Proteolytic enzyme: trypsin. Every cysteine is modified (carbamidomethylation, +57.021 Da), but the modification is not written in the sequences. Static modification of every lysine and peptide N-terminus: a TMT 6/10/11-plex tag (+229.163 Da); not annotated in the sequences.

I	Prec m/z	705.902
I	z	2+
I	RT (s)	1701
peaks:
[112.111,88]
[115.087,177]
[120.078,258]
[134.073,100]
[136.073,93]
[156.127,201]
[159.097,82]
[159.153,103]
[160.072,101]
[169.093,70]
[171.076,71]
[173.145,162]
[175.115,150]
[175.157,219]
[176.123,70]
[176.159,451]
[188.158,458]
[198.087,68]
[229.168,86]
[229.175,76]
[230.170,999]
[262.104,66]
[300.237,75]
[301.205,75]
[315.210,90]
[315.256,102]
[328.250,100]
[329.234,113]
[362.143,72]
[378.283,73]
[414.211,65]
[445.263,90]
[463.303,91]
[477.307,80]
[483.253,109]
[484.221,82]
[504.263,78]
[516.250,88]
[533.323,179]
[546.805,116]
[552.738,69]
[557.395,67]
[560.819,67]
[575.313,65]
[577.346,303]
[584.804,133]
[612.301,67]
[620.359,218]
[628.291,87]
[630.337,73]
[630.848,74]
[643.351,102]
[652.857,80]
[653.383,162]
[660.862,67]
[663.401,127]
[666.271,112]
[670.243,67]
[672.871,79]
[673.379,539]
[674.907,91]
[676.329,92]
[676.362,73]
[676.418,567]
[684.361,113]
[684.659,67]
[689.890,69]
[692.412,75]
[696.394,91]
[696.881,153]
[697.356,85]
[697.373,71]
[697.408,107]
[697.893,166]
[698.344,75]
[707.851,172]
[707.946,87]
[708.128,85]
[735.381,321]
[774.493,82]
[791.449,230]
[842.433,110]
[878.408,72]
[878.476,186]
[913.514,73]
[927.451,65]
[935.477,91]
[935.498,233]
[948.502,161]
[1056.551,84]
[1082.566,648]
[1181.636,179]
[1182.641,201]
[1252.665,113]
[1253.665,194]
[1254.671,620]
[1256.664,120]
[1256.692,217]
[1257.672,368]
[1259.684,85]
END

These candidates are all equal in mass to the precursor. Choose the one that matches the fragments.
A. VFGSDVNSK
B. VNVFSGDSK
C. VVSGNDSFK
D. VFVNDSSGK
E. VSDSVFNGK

A; VFGSDVNSK. Totals of matched b and y ions: 12 for A, 4 for B, 2 for C, 3 for D and 2 for E.

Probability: 99%
Assigned peaks: immonium F 120.08 | intact tag 230.17 | b1 329.23 | y2 463.30 | b3 533.32 | y3 577.35 | b4 620.36 | y4 676.42 | b5 735.38 | y5 791.45 | y6 878.48 | y7 935.50 | b7 948.50 | y8 1082.57